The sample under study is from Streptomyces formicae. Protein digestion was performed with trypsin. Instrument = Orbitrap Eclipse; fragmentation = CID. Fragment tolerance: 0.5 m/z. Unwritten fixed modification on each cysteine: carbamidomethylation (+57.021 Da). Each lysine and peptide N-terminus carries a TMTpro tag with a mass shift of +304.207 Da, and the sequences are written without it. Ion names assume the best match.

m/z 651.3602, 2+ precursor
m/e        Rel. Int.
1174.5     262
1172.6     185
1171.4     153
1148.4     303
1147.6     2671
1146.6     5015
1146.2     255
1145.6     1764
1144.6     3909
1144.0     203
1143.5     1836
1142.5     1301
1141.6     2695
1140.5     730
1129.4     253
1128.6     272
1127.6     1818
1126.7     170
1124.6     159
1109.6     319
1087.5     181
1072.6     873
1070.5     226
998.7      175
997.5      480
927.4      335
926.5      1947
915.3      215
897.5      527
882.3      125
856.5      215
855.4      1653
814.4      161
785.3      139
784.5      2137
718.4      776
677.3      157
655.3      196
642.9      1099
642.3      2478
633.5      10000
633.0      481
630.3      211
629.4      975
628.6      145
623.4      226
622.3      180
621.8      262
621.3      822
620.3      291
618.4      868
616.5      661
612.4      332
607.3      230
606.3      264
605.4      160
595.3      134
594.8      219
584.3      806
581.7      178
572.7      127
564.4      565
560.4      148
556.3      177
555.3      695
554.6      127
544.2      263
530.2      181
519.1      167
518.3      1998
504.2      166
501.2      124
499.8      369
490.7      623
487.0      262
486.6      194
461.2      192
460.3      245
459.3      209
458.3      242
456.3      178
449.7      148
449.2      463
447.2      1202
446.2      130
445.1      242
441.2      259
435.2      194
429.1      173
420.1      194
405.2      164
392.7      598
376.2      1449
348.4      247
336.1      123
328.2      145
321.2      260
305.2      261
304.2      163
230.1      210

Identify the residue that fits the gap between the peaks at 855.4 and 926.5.
Difference 71.1, in line with alanine (A) (residue mass 71.0).

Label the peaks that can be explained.
b(1) 376.2, b(2) 447.2, y(4) 518.3, y(4) M+1 519.1, b(3) 584.3, y(5)-H2O 629.4, p-H2O^2 642.3, y(6) 718.4, b(5) 784.5, b(5) M+1 785.3, y(7) 855.4, y(7) M+1 856.5, b(6) 897.5, y(8) 926.5, y(8) M+1 927.4, b(8)-H2O 1109.6, b(8) 1127.6, b(8) M+1 1128.6

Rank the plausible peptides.
#1 AAHAELTER [confident, 99%]

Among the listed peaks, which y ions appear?
y4, y6, y7 and y8.

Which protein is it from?
Lyase (KY5_2233, A0A291Q699), residues 86 to 94 (shared; other genes: 1).